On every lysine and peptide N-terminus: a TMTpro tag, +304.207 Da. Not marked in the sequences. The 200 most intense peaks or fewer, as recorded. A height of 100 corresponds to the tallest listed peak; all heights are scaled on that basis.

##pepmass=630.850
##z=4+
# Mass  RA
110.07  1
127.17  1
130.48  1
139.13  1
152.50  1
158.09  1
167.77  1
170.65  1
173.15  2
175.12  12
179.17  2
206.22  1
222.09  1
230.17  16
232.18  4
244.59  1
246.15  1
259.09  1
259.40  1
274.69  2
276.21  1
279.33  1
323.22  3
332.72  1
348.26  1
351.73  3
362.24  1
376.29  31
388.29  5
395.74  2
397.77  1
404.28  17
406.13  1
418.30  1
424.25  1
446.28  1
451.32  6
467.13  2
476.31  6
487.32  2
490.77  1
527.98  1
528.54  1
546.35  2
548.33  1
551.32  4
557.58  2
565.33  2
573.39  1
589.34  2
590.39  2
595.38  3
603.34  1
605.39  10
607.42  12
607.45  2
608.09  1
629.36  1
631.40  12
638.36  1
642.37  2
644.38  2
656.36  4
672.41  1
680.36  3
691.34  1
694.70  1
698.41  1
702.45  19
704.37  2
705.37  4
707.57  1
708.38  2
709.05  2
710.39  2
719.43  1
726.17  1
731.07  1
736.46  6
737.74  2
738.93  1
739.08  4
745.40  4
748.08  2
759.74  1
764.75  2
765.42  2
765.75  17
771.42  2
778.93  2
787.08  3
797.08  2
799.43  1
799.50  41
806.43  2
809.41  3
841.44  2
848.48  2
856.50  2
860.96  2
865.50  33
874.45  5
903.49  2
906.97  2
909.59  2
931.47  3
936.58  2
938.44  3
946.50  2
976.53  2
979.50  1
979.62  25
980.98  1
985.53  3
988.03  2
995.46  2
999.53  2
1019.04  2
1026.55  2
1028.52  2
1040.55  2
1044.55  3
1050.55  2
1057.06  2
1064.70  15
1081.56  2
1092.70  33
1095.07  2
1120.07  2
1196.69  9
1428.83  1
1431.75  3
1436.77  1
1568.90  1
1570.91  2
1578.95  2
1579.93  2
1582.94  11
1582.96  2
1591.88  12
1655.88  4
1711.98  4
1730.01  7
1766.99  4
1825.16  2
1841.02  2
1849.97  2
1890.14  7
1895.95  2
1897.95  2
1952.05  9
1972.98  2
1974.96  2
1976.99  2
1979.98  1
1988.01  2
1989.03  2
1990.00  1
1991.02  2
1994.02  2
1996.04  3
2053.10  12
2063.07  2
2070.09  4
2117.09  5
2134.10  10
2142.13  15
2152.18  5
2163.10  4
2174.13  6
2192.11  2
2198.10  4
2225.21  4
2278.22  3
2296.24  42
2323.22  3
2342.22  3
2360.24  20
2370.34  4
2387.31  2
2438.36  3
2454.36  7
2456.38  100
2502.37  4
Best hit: VM[Oxidation]EEEGLKDEEKR (prob. 0.99)
Modifications: oxidation on M2; Formula: C89[13C]21H185N21[15N]6O36S; Monoisotopic mass: 2519.3723 Da; Protein: Serine/threonine-protein kinase 38 (Stk38, Q91VJ4); Protein positions: 51-63; Neutral mass: 2519.371 Da; Order not fixed by the main ion series: L7-K8
Identified fragments: y4+ = 865.50; a1+ = 376.29; b1+ = 404.28; y1+ = 175.12; y2+ = 607.42; y12-CH4SO+ = 2053.10; b9-CH4SO+ = 1591.88; y8+ = 1582.94; y11-H2O+ = 1952.05; y3+ = 736.46; b5-CH4SO+ = 874.45; y12+ = 2117.09; b9+ = 1655.88; y9+ = 1711.98; b4-CH4SO+ = 745.40; b2+ = 551.32; b7-CH4SO+ = 1044.55; y11++ = 985.53; b5+ = 938.44; b4+ = 809.41; b6-CH4SO+ = 931.47; b3+ = 680.36; b11-CH4SO+ = 1849.97; y2-NH3+ = 590.39; b2-CH4SO+ = 487.32; y11-H2O++ = 976.53; y9++ = 856.50; b6+ = 995.46; y4-NH3+ = 848.48; y12-NH3++ = 1050.55; y10+ = 1841.02; b11-H2O+ = 1895.95; y3-NH3+ = 719.43; y6-NH3++ = 698.41; y4-H2O++ = 424.25; int(M[Oxidation]EE) = 406.13; y5++ = 490.77; y1-NH3+ = 158.09

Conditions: Organism of origin: Mus musculus. The sample: strain: C57BL/6J; genotype: wild type; mixed in run: ages 6, 15, 24 and 30 months. The peptides come from proteins digested with trypsin. The spectra were recorded on Orbitrap Fusion Lumos.